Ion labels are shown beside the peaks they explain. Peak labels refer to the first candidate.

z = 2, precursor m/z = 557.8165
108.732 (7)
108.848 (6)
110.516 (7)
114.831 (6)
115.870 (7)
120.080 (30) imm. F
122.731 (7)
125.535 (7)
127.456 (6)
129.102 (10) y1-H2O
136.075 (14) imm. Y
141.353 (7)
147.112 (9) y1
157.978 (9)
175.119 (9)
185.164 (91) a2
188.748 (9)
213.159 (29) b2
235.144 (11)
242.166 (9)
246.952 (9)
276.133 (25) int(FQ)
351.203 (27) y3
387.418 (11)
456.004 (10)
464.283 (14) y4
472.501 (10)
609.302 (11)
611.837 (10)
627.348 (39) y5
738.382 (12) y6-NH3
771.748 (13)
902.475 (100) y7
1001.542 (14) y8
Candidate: IVFQYLGFK
Estimated probability: 0.99
Other contenders: none close
Modified residues: none
Elemental formula: C57H83N11O12
Calculated mass: 1113.6223 Da
Mass error: -3.4 ppm
Share of listed intensity explained: 70%
Protein match: Carboxypeptidase-like regulatory domain-containing protein (Fjoh_0129, A5FNP6)
Species: Flavobacterium johnsoniae
Measured neutral mass: 1113.618 Da

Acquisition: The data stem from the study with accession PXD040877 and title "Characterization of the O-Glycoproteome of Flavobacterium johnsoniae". The material is from Flavobacterium johnsoniae UW101. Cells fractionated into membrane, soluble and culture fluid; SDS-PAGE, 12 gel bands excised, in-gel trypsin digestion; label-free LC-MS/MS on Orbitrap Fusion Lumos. Recorded for this sample: strain: UW101; extract: SDS-PAGE gel bands, trypsin digest. Digestion was done with trypsin. Source instrument: Orbitrap Fusion Lumos.